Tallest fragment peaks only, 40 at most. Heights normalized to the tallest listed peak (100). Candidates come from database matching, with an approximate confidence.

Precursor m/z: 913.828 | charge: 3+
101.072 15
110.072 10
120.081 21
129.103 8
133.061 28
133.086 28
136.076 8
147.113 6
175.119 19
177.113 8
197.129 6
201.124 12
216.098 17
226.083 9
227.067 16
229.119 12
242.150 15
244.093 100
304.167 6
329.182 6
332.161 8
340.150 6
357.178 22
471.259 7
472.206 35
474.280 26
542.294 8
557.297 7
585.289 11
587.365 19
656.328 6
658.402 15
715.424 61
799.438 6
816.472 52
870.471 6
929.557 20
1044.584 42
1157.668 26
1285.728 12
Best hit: DQLDIAK(gg)DISQLQIDLTGALGK(gg)R
Reliability: 90%
Chemical formula: C116H199N35O41
Monoisotopic mass: 2738.4563 Da
Explained intensity: 81%
Backbone bonds with an ion: 15 of 22
Protein match: Tetratricopeptide repeat protein 27 (TTC27, Q6P3X3)
Measured neutral mass: 2738.462 Da
Peak annotations: Imm-Q 101.072, y1 175.119, IS internal 201.124, a2 216.098, b2-H2O 226.083, b2-NH3 227.067, LD internal 229.119, QL internal 242.150, b2 244.093, a3 329.182, b3-NH3 340.150, b3 357.178, K(gg)DI internal 471.259, b4 472.206, y3 474.280, DIAK(gg) internal 542.294, a5 557.297, b5 585.289, y4 587.365, b6 656.328, y5 658.402, y6 715.424, y7-NH3 799.438, y7 816.472, y8 929.557, y9 1044.584, y10 1157.668, y11 1285.728

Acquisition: The sample is from Homo sapiens. Recorded for this sample: strain: U2OS; material: cells; treatment: MG132 (proteasome inhibitor); dose: 10 µM; time: 4 h; medium: DMEM with 10% fetal bovine serum; extract: diGly (K-ε-GG) antibody enrichment; fraction: pool P1. The digestion used trypsin. The measurements used Q Exactive as the mass spectrometer and HCD for fragmentation.